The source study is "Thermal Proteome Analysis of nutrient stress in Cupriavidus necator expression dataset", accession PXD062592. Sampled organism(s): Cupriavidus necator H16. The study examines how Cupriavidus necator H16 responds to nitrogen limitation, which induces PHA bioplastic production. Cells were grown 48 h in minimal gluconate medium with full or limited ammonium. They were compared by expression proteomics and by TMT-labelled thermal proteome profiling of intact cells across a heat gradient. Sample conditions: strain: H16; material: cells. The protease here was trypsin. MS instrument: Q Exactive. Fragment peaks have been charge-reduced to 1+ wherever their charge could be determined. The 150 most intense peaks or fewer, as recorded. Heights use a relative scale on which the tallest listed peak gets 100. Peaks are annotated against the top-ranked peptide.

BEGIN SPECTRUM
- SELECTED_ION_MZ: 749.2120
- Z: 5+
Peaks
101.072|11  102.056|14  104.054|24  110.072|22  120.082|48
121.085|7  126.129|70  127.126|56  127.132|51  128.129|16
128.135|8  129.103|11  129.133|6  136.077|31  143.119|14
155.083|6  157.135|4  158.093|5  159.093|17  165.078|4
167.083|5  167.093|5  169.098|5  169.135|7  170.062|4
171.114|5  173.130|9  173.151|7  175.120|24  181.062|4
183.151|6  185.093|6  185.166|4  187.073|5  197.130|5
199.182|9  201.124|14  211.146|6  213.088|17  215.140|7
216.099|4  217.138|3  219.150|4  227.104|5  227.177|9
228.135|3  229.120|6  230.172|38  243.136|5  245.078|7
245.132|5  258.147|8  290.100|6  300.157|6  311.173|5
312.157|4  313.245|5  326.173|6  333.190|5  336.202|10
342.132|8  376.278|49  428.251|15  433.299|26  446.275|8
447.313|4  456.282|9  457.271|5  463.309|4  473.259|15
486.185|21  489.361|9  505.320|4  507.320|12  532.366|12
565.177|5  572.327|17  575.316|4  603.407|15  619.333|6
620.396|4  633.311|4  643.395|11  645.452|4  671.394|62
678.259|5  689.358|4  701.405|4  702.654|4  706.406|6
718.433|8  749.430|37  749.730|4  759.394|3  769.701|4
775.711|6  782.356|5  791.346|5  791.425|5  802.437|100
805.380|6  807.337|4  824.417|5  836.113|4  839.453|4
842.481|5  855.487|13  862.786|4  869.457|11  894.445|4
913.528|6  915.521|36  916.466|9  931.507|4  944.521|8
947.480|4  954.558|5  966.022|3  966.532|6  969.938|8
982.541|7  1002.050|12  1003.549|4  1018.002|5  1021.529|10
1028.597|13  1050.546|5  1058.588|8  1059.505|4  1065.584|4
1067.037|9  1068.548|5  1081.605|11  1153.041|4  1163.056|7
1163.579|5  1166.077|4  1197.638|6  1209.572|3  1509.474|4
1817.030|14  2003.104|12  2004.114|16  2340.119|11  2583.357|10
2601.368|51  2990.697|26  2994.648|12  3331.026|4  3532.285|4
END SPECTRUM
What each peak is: 101.072 imm. Q | 102.056 imm. E | 104.054 imm. M | 110.072 imm. H | 126.129 reporter | 127.126 reporter | 127.132 reporter | 128.129 reporter | 128.135 reporter | 129.133 reporter | 136.077 imm. Y | 187.073 int AD | 199.182 int IL-CO | 201.124 int EV-CO | 217.138 int MI-CO | 227.177 int IL | 228.135 int NI | 229.120 int EV | 230.172 whole tag | 245.078 int DE | 245.132 int MI | 300.157 int IAD | 376.278 y1+ | 428.251 y5++ | 473.259 b3+ | 486.185 int P(+15.99)DEQ | 489.361 y2+ | 572.327 b4+ | 603.407 y3+ | 620.396 int VYK(+229.16) | 643.395 a5+ | 671.394 b5+ | 701.405 y4-NH3+ | 718.433 y4+ | 802.437 b6+ | 855.487 y5+ | 915.521 b7+ | 954.558 y6+ | 966.532 y12++ | 1002.050 y13++ | 1028.597 b8+ | 1058.588 y14++ | 1065.584 y7-H2O+ | 1197.638 y8+ | 1817.030 y11+ | 2003.104 y13+ | 2004.114 y13+ isotope | 2583.357 y18-H2O+ | 2601.368 y18+
First choice: (+229.16)-GADVVMILLP(+15.99)DEQIADVYK(+229.16)NEVHDNIK(+229.16)
Match confidence: 0.99
Modified residues: a TMT 6/10/11-plex tag on the N-terminus, oxidation on P10, a TMT 6/10/11-plex tag on K19 and a TMT 6/10/11-plex tag on K27
Molecular formula: C158[13C]12H276N37[15N]3O51S
Calculated mass: 3741.0267 Da
Precursor error: -0.8 ppm
Share of listed intensity explained: 56%
Bond coverage: 18 of 26
Protein: Ketol-acid reductoisomerase (NADP(+)) (ilvC, Q0KCU2)
Location: 72-98
Species: Cupriavidus necator